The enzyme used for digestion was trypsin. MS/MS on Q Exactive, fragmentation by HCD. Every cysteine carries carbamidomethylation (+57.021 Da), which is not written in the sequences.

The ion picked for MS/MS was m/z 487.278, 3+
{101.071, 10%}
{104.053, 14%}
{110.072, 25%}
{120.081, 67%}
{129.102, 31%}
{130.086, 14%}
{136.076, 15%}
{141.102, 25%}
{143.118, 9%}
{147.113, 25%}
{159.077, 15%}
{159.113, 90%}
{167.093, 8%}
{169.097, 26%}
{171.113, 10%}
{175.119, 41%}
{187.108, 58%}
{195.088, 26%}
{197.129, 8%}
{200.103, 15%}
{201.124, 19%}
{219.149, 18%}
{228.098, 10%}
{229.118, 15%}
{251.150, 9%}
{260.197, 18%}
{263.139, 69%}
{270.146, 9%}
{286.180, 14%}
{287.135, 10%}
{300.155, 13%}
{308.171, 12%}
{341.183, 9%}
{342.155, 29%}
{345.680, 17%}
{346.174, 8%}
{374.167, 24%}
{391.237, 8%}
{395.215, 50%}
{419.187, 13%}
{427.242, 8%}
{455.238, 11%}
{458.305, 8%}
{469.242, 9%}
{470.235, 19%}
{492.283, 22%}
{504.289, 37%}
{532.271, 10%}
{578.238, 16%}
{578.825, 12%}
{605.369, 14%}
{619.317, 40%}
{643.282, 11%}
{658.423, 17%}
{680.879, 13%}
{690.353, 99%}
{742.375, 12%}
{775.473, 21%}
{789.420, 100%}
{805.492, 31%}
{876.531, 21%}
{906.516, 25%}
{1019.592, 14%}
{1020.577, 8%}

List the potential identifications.
VFGHLMGLLTMIK - 99%

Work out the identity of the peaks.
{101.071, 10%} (none)
{104.053, 14%} (imm M)
{110.072, 25%} (imm H)
{120.081, 67%} (imm F)
{129.102, 31%} (y1-H2O)
{130.086, 14%} (y1-NH3)
{136.076, 15%} (none)
{141.102, 25%} (none)
{143.118, 9%} (none)
{147.113, 25%} (y1)
{159.077, 15%} (none)
{159.113, 90%} (none)
{167.093, 8%} (none)
{169.097, 26%} (none)
{171.113, 10%} (none)
{175.119, 41%} (none)
{187.108, 58%} (none)
{195.088, 26%} (none)
{197.129, 8%} (none)
{200.103, 15%} (none)
{201.124, 19%} (none)
{219.149, 18%} (a2)
{228.098, 10%} (none)
{229.118, 15%} (none)
{251.150, 9%} (none)
{260.197, 18%} (y2)
{263.139, 69%} (none)
{270.146, 9%} (none)
{286.180, 14%} (none)
{287.135, 10%} (none)
{300.155, 13%} (none)
{308.171, 12%} (internal-GHL)
{341.183, 9%} (none)
{342.155, 29%} (internal-FGH)
{345.680, 17%} (none)
{346.174, 8%} (none)
{374.167, 24%} (none)
{391.237, 8%} (y3)
{395.215, 50%} (none)
{419.187, 13%} (none)
{427.242, 8%} (none)
{455.238, 11%} (internal-FGHL)
{458.305, 8%} (none)
{469.242, 9%} (none)
{470.235, 19%} (none)
{492.283, 22%} (y4)
{504.289, 37%} (none)
{532.271, 10%} (none)
{578.238, 16%} (none)
{578.825, 12%} (y10²⁺)
{605.369, 14%} (y5)
{619.317, 40%} (none)
{643.282, 11%} (none)
{658.423, 17%} (none)
{680.879, 13%} (y12²⁺)
{690.353, 99%} (none)
{742.375, 12%} (b7)
{775.473, 21%} (y7)
{789.420, 100%} (none)
{805.492, 31%} (none)
{876.531, 21%} (none)
{906.516, 25%} (y8)
{1019.592, 14%} (y9)
{1020.577, 8%} (none)

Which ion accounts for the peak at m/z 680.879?
The m/z 680.879 peak is y12²⁺, meaning the last 12 residues (FGHLMGLLTMIK), charge 2+.

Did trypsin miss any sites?
Missed cleavages: none.

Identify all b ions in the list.
b7.